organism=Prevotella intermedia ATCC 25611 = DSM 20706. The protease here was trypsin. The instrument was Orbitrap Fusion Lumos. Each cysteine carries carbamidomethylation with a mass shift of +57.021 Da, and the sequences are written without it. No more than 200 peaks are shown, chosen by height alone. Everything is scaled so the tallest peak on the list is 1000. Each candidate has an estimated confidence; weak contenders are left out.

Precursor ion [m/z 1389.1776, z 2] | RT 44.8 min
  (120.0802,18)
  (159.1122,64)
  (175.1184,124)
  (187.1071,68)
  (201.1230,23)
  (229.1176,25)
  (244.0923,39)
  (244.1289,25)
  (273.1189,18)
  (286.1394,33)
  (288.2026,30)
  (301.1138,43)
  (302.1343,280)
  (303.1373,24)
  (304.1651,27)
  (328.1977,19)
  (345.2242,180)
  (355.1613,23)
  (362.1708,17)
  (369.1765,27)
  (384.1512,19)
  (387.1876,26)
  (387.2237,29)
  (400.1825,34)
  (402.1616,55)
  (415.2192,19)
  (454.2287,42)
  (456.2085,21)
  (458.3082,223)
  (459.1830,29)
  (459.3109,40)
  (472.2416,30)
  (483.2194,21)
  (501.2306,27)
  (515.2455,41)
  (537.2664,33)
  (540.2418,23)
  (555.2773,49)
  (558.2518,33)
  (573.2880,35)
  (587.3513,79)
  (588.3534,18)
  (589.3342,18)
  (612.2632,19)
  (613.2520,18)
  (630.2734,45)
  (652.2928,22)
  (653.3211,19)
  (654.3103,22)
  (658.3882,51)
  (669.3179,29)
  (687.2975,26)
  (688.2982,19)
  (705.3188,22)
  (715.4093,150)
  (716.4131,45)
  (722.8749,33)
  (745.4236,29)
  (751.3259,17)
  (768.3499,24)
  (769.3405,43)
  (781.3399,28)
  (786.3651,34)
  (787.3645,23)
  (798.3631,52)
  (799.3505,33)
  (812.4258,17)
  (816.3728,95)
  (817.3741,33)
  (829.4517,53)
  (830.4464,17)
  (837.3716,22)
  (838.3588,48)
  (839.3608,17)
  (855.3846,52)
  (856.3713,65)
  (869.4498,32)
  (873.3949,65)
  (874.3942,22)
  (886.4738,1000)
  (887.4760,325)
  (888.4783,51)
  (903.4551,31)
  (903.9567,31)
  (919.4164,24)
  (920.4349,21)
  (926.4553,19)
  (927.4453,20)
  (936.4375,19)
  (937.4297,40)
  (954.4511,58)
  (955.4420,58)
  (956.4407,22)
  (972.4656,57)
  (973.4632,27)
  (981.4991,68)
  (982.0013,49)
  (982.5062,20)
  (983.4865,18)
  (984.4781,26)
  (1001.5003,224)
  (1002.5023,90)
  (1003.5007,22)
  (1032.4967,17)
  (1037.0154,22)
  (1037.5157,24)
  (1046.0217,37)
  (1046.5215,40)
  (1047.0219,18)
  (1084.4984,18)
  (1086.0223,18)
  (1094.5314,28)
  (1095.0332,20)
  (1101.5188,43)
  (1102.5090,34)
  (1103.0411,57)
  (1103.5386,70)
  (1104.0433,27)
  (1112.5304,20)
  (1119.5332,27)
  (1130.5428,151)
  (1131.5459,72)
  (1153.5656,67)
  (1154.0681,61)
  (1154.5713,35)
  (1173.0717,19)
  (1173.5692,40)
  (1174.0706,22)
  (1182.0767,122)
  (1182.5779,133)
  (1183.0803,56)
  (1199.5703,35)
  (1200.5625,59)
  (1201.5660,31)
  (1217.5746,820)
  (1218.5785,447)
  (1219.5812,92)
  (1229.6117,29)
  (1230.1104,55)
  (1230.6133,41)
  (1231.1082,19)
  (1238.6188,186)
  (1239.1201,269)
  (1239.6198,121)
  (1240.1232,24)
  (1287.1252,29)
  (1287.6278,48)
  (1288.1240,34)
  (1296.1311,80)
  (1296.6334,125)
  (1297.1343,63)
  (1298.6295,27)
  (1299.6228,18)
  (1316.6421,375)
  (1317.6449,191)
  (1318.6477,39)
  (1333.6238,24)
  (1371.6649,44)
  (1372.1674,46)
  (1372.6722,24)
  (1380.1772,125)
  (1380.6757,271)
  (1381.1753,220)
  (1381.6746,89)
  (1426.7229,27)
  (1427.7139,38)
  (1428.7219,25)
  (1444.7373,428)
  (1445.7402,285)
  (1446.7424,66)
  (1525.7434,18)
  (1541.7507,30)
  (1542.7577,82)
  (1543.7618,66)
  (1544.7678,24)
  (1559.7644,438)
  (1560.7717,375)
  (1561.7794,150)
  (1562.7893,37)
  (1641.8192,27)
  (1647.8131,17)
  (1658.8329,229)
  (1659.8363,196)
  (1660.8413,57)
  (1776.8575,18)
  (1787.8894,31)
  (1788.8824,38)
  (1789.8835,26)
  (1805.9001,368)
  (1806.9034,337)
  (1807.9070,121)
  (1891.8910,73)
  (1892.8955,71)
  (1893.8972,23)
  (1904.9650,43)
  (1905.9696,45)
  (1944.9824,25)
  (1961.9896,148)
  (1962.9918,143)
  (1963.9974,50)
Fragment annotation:
| m/z | ion |
|---|---|
| 175.1184 | y1 |
| 288.2026 | y2 |
| 345.2242 | y3 |
| 458.3082 | y4 |
| 587.3513 | y5 |
| 658.3882 | y6 |
| 715.4093 | y7 |
| 829.4517 | y8 |
| 886.4738 | y9 |
| 1001.5003 | y10 |
| 1130.5428 | y11 |
| 1217.5746 | y12 |
| 1316.6421 | y13 |
| 1444.7373 | y14 |
| 722.8749 | y14++ |
| 1559.7644 | y15 |
| 1658.8329 | y16 |
| 1805.9001 | y17 |
| 903.4551 | y17++ |
| 1904.9650 | y18 |
| 1961.9896 | y19 |
| 981.4991 | y19++ |
| 1046.0217 | y20++ |
| 1103.0411 | y21++ |
| 1153.5656 | y22++ |
| 1182.0767 | y23++ |
| 1238.6188 | y24++ |
| 1296.1311 | y25++ |
| 187.1071 | b2 |
| 302.1343 | b3 |
| 415.2192 | b4 |
| 472.2416 | b5 |
| 573.2880 | b6 |
| 816.3728 | b8 |
| 873.3949 | b9 |
| 972.4656 | b10 |
| 1119.5332 | b11 |
| 1333.6238 | b13 |
| 1647.8131 | b16 |
| 1776.8575 | b17 |
| 1891.8910 | b18 |
| 328.1977 | y3-NH3 |
| 812.4258 | y8-NH3 |
| 869.4498 | y9-NH3 |
| 983.4865 | y10-H2O |
| 984.4781 | y10-NH3 |
| 1112.5304 | y11-H2O |
| 1199.5703 | y12-H2O |
| 1298.6295 | y13-H2O |
| 1426.7229 | y14-H2O |
| 1427.7139 | y14-NH3 |
| 1541.7507 | y15-H2O |
| 1641.8192 | y16-NH3 |
| 1787.8894 | y17-H2O |
| 1788.8824 | y17-NH3 |
| 1037.0154 | y20-H2O++ |
| 1094.5314 | y21-NH3++ |
| 1173.0717 | y23-H2O++ |
| 1173.5692 | y23-NH3++ |
| 1229.6117 | y24-H2O++ |
| 1230.1104 | y24-NH3++ |
| 1287.1252 | y25-H2O++ |
| 454.2287 | b5-H2O |
| 555.2773 | b6-H2O |
| 669.3179 | b7-H2O |
| 798.3631 | b8-H2O |
| 799.3505 | b8-NH3 |
| 855.3846 | b9-H2O |
| 856.3713 | b9-NH3 |
| 954.4511 | b10-H2O |
| 955.4420 | b10-NH3 |
| 1101.5188 | b11-H2O |
| 159.1122 | a2 |
| 387.2237 | a4 |
| 1380.1772 | p-H2O++ |
| 1380.6757 | p-NH3++ |
| 201.1230 | int. DL-CO |
| 229.1176 | int. DL |
| 244.0923 | int. NE |
| 244.1289 | int. DK |
| 273.1189 | int. GTN |
| 286.1394 | int. DLG |
| 301.1138 | int. NEG |
| 304.1651 | int. GVF |
| 362.1708 | int. FVD |
| 387.1876 | int. DLGT |
| 400.1825 | int. NEGV |
| 402.1616 | int. GTNE |
| 120.0802 | Imm-F |
| 303.1373 | b3 isotope |
| 459.3109 | y4 isotope |
| 588.3534 | y5 isotope |
| 716.4131 | y7 isotope |
| 817.3741 | b8 isotope |
| 874.3942 | b9 isotope |
| 887.4760 | y9 isotope |
| 888.4783 | y9 2nd isotope |
| 903.9567 | y17++ isotope |
| 956.4407 | b10-NH3 isotope |
| 973.4632 | b10 isotope |
| 982.0013 | y19++ isotope |
| 982.5062 | y19++ 2nd isotope |
| 1002.5023 | y10 isotope |
| 1003.5007 | y10 2nd isotope |
| 1037.5157 | y20-H2O++ isotope |
| 1046.5215 | y20++ isotope |
| 1047.0219 | y20++ 2nd isotope |
| 1095.0332 | y21-NH3++ isotope |
| 1103.5386 | y21++ isotope |
| 1104.0433 | y21++ 2nd isotope |
| 1131.5459 | y11 isotope |
| 1154.0681 | y22++ isotope |
| 1154.5713 | y22++ 2nd isotope |
| 1174.0706 | y23-NH3++ isotope |
| 1182.5779 | y23++ isotope |
| 1183.0803 | y23++ 2nd isotope |
| 1218.5785 | y12 isotope |
| 1219.5812 | y12 2nd isotope |
| 1230.6133 | y24-NH3++ isotope |
| 1231.1082 | y24-NH3++ 2nd isotope |
| 1239.1201 | y24++ isotope |
| 1239.6198 | y24++ 2nd isotope |
| 1240.1232 | y24++ 3rd isotope |
| 1287.6278 | y25-H2O++ isotope |
| 1288.1240 | y25-H2O++ 2nd isotope |
| 1296.6334 | y25++ isotope |
| 1297.1343 | y25++ 2nd isotope |
| 1299.6228 | y13-H2O isotope |
| 1317.6449 | y13 isotope |
| 1318.6477 | y13 2nd isotope |
| 1381.1753 | p-NH3++ isotope |
| 1381.6746 | p-NH3++ 2nd isotope |
| 1428.7219 | y14-NH3 isotope |
| 1445.7402 | y14 isotope |
| 1446.7424 | y14 2nd isotope |
| 1560.7717 | y15 isotope |
| 1561.7794 | y15 2nd isotope |
| 1562.7893 | y15 3rd isotope |
| 1659.8363 | y16 isotope |
| 1660.8413 | y16 2nd isotope |
| 1789.8835 | y17-NH3 isotope |
| 1806.9034 | y17 isotope |
| 1807.9070 | y17 2nd isotope |
| 1892.8955 | b18 isotope |
| 1893.8972 | b18 2nd isotope |
| 1905.9696 | y18 isotope |
| 1962.9918 | y19 isotope |
| 1963.9974 | y19 2nd isotope |
Top candidate: SVDLGTNEGVFVDKVSEDGNGAEIGLR [confident]
Mods: none | Formula: C117H189N33O45 | Error: -3.9 ppm | Bond coverage: 25 of 26 | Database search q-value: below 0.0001 | Precursor neutral mass: 2776.341 Da